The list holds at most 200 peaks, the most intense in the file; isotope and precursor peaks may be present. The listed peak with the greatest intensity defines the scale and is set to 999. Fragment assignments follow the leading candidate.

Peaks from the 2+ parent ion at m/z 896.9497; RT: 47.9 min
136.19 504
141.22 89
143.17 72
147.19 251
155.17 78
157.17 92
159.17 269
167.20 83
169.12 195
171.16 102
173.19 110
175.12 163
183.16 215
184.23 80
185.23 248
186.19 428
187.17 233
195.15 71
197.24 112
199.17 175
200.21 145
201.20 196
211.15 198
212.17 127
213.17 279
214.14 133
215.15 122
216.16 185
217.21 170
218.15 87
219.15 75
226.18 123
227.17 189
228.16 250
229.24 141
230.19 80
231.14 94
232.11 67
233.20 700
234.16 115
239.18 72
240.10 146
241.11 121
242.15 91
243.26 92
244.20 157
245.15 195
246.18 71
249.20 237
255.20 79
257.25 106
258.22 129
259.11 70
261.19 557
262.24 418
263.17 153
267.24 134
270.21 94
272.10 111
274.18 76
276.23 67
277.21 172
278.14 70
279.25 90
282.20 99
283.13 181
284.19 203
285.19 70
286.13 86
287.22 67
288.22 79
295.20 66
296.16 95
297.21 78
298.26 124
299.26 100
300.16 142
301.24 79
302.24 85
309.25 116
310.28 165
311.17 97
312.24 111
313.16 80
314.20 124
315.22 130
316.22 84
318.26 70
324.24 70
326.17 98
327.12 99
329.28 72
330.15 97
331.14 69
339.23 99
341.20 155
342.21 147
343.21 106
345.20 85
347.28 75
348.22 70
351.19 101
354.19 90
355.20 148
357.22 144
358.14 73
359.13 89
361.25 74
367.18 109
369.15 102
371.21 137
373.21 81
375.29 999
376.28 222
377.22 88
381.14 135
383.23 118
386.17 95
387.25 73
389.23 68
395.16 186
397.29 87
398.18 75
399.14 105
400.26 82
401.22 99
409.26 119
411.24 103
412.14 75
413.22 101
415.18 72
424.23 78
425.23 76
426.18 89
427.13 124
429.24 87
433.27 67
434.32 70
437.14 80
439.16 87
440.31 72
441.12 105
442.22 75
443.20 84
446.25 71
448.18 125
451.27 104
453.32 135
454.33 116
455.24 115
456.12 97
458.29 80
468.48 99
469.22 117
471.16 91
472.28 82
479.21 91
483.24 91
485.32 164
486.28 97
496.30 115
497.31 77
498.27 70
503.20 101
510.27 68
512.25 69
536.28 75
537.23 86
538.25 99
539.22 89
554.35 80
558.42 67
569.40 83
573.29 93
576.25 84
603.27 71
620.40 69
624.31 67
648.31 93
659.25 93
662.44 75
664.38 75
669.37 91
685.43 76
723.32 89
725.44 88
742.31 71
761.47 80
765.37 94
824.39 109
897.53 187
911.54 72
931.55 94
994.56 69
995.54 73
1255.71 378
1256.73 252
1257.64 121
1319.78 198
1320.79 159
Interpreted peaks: [(147.19, "y1"), (159.17, "immonium W"), (233.20, "a2"), (243.26, "b2-H2O"), (244.20, "y2-H2O or b2-NH3"), (245.15, "y2-NH3"), (261.19, "b2"), (262.24, "y2"), (347.28, "a3"), (357.22, "b3-H2O"), (375.29, "b3"), (376.28, "b3 13C"), (558.42, "y4-H2O"), (669.37, "b6-NH3"), (723.32, "y5"), (824.39, "y6"), (994.56, "y8"), (1319.78, "y11"), (1320.79, "y11 13C")]
Hits:
1) FINVPDIGLTM(ox)QWDK - 0.99
Molecular formula: C82H125N19O24S
Calculated mass: 1791.8866 Da
Explained intensity: 19%
Backbone bonds with an ion: 8 of 14
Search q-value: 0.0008
From protein: Hemocytin isoform X1 (LOC411597, A0A7M7GRN2)
Protein's organism: Apis mellifera
Neutral mass: 1791.885 Da
Residues whose order the peaks leave open: F1-I2, P5-I7, G8-L9, M11-W13

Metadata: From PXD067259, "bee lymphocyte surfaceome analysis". The sample comes from Apis mellifera. Hemolymph hemocytes pelleted, washed with EDTA-DPBS or EDTA-ABC, cell-surface shaving with trypsin 1 h at 37°C, supernatant further digested 16 h, Omix tip cleanup; nano LC (uPAC column) on Orbitrap Exploris 240, 60 min DDA shotgun. The sample: material: hemocytes; extract: cell-surface tryptic shaving peptides. The protein sample was treated with trypsin for digestion. MS2 spectra: HCD, acquired on Orbitrap Exploris 240. Fragment m/z values are accurate only to about 0.5.